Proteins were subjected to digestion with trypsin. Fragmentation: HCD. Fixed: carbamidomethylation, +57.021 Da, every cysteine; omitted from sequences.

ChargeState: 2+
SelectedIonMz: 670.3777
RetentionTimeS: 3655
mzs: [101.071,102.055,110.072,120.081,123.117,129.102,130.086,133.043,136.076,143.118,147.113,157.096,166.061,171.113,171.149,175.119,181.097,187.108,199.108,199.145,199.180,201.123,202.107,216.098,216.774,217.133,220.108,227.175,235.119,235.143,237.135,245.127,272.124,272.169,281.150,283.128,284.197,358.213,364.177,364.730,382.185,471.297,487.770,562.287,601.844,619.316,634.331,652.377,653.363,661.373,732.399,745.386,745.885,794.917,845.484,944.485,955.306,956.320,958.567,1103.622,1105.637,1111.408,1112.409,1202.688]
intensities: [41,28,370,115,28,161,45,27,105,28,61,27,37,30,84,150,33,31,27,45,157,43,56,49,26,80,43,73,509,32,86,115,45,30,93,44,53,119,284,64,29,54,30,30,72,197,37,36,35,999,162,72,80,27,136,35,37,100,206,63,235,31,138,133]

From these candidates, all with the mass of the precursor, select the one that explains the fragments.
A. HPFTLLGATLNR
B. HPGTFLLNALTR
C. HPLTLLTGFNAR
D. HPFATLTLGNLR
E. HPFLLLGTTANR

E - HPFLLLGTTANR.

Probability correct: 0.99
Fragment annotation:
parent-H2O++ 661.373
b2 235.119
Imm-H 110.072
b3-H2O 364.177
y10 1105.637
y9 958.567
y6 619.316
y7 732.399
internal LL-CO 199.180
y1 175.119
y8 845.484
y11 1202.688
internal PFL 358.213
Imm-F 120.081
internal PF 245.127
internal PF-CO 217.133
internal LL 227.175
y11++ 601.844
internal PFLL 471.297
internal LLG 284.197
internal LG 171.113
b3 382.185
internal LG-CO 143.118